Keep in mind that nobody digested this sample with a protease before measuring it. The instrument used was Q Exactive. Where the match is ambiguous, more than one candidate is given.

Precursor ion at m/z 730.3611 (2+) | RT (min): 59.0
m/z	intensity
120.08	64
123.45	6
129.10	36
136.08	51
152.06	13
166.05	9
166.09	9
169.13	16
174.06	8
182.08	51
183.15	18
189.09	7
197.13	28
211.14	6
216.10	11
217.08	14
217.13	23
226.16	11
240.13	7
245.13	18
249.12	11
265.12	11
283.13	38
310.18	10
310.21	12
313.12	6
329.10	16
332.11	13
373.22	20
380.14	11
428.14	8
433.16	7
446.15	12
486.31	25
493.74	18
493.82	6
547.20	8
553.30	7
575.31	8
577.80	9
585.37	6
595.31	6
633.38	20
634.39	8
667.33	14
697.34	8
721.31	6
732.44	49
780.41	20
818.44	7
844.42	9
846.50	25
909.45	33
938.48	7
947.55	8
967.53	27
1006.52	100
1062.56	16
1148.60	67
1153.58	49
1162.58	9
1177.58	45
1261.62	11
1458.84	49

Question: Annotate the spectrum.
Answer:
m/z 182.08: y1
m/z 283.13: y2
m/z 245.13: b2
m/z 373.22: b3
m/z 486.31: b4
m/z 633.38: b5
m/z 732.44: b6
m/z 846.50: b7
m/z 947.55: b8
m/z 1062.56: b9
m/z 1177.58: b10
m/z 265.12: y2-H2O
m/z 380.14: y3-H2O
m/z 1261.62: b11-NH3
m/z 217.13: a2
m/z 332.11: internal TDD
m/z 433.16: internal TDDT
m/z 446.15: internal NTDD
m/z 120.08: imm(F)
m/z 136.08: imm(Y)

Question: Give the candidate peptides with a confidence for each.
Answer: FPKIFVNTDDTY
Probability correct: 0.99

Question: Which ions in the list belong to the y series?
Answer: y1 and y2.